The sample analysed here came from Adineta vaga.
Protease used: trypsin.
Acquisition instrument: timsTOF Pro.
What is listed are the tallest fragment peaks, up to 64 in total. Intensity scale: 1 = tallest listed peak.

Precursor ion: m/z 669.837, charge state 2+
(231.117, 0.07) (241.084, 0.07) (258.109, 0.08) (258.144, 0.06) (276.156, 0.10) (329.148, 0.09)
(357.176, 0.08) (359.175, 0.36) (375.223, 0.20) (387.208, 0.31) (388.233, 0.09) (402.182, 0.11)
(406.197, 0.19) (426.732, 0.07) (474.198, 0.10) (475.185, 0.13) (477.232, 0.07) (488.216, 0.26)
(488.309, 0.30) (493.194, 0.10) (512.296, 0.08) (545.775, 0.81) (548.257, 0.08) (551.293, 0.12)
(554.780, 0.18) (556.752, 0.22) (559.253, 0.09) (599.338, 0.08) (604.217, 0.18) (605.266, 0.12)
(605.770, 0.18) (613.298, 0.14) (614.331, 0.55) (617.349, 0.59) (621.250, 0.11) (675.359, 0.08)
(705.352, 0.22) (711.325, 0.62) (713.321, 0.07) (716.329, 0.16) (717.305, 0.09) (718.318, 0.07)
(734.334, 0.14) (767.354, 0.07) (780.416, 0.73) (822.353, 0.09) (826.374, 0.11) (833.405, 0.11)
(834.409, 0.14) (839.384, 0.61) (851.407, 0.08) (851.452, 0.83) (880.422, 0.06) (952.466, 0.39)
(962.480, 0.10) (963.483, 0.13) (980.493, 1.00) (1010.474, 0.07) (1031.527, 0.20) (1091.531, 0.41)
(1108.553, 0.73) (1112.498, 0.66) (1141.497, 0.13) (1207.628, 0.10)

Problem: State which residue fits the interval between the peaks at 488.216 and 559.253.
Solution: The gap equals 71.037 and corresponds to alanine (A), which has a residue mass of 71.037.

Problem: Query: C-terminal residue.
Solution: Residue: lysine (K).

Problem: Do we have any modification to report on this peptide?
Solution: No, none.

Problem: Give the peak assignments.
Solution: b2+ (231.12); internal-QE (258.11); y2-H2O+ (258.14); y2+ (276.16); internal-QEA (329.15); internal-VQE (357.18); b3+ (359.18); y3+ (375.22); internal-YEL (406.20); internal-AYEL (477.23); b4+ (488.22); y4+ (488.31); internal-EAYE (493.19); y9-H2O++ (545.78); y9++ (554.78); b5+ (559.25); y5-H2O+ (599.34); y5+ (617.35); y6+ (780.42); y7+ (851.45); y8-H2O+ (962.48); y8+ (980.49); y9-NH3+ (1091.53); y9+ (1108.55); y10+ (1207.63)

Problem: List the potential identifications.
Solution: MVQEAYELVEK - 99%

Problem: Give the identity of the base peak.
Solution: That's y8+ at m/z 980.493, in other words the last 8 residues (EAYELVEK), charge 1+.

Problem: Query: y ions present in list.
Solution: y2, y3, y4, y5, y6, y7, y8, y9 and y10.

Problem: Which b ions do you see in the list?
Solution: b2, b3, b4 and b5.

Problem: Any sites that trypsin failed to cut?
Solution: Zero.